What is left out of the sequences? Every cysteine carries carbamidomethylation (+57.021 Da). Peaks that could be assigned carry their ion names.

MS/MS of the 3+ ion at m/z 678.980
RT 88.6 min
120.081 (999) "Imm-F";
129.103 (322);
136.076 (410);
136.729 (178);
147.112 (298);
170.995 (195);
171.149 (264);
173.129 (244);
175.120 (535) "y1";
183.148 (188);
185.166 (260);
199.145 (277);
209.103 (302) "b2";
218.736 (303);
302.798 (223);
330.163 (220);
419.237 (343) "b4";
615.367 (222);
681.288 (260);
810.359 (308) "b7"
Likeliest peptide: HAPIM[+15.9949]DEVLDFDTVM[+15.9949]NR (highly likely)
Modified residues: oxidation on M5 and oxidation on M15 | Monoisotopic mass: 2033.9187 Da | Bonds covered: 4 of 16 | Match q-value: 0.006 | Protein match: Formate acetyltransferase (pflB, B4EV98) | Observed mass: 2033.918 Da | Order not fixed by the main ion series: H1-A2, P3-I4, M5-E7, V8-N16

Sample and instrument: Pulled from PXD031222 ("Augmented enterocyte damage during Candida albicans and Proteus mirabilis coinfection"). The study covers Candida albicans and Proteus mirabilis HI4320. The sample: strain: HI4320; medium: KBM cell culture medium; treatment: none (unconditioned medium); time: 5 h. Proteolytic enzyme: trypsin. Acquisition instrument: Q Exactive HF.